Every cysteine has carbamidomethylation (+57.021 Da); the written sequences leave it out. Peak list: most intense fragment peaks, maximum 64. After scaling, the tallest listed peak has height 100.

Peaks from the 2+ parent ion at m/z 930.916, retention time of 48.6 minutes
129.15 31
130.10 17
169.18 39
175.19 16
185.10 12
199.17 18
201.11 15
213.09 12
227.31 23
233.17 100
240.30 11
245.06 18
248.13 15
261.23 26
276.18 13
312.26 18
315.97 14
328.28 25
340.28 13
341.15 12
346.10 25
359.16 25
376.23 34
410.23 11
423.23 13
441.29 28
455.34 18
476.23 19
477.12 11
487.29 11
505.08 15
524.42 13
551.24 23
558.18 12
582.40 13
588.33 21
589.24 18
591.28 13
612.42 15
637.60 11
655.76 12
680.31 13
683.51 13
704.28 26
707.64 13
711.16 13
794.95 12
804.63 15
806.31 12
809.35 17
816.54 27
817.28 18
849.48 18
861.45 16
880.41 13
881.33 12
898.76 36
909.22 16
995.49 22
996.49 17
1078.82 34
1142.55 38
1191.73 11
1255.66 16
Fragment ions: {"y2": 276.18, "y3": 423.23, "y4": 551.24, "y5": 680.31, "y6": 809.35, "y7": 880.41, "y8": 995.49, "y9": 1142.55, "y10": 1255.66, "b2": 261.23, "b3": 376.23, "y1-H2O": 129.15, "b4-H2O": 487.29, "b5-H2O": 588.33, "a2": 233.17, "y8 isotope": 996.49}
Potential peptides:
* M[+15.9949]IDETLFDAEEKM[+15.9949]EK	99%
PTMs: oxidation on M1 and oxidation on M13
Elemental formula: C78H125N17O31S2
Theoretical neutral mass: 1859.8169 Da
Bonds covered: 11 of 14
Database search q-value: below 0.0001
Protein match: Ribosome-recycling factor (frr, A0QVE0)
Location: 1-15
Species: Mycolicibacterium smegmatis

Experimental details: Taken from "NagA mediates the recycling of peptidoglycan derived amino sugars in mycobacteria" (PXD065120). Material from Mycolicibacterium smegmatis was analysed. Conditions of this sample: material: whole cells; medium: Middlebrook 7H9; time: mid-exponential phase (OD600 0.8); genotype: nagA deletion mutant. Peptides were produced with trypsin as the protease. The peptides were measured on Orbitrap Fusion. MS2 resolution: low (0.5 m/z tolerance).